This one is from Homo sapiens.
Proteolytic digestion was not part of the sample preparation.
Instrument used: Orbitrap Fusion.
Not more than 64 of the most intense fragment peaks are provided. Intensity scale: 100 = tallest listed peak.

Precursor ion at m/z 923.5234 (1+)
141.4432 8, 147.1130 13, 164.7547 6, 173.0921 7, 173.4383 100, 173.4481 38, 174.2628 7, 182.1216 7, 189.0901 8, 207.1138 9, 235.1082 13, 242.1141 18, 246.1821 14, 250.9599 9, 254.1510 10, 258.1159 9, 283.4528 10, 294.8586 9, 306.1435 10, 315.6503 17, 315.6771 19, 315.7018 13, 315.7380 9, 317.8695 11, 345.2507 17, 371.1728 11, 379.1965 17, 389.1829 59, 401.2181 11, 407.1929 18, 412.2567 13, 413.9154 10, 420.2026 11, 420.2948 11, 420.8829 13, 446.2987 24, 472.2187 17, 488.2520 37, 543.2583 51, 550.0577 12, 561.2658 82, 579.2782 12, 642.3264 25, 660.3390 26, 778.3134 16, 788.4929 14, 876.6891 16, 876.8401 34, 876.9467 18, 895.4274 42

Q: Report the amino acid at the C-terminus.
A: Lysine, K.

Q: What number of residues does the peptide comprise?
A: 9 residues long.

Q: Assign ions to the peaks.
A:
y1: 147.1130
b2: 173.0921
y2: 246.1821
int. SFA: 306.1435
y3: 345.2507
a4: 379.1965
b4-H2O: 389.1829
b4: 407.1929
y4: 446.2987
b6-H2O: 561.2658
b6: 579.2782
b7-H2O: 660.3390

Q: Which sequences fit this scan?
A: ATSFATVVK, probability 99%

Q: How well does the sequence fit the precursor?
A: The mass error is +4.1 ppm, as the calculated m/z is 923.5197.